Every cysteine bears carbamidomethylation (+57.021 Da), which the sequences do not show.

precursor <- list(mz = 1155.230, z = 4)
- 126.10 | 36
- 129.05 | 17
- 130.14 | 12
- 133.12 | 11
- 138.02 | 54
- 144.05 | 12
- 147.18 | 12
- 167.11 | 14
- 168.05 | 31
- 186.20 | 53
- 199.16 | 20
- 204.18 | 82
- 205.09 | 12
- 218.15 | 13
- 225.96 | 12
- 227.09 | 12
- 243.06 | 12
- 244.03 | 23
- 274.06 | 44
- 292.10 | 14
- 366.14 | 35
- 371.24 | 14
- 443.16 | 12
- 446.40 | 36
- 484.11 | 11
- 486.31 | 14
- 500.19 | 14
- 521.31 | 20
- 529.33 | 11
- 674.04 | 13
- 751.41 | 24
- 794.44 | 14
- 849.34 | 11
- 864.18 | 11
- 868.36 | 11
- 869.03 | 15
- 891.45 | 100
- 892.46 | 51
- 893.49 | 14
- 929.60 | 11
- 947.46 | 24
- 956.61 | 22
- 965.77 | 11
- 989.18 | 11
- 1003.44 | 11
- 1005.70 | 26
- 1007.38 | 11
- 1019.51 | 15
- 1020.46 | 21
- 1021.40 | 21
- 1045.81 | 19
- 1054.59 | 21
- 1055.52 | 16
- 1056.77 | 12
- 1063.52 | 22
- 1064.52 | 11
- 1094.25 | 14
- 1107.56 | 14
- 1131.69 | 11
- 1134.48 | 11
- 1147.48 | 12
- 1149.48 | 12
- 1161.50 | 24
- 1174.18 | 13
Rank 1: none found

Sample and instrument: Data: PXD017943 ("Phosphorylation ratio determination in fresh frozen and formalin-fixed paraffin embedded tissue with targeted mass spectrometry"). The sample analysed here came from Homo sapiens. Recorded for this sample: material: fresh frozen brain tissue; clinical group: normal brain. Acquisition was done on Orbitrap Fusion Lumos. Fragments were measured at unit resolution, so match them within 0.5 m/z.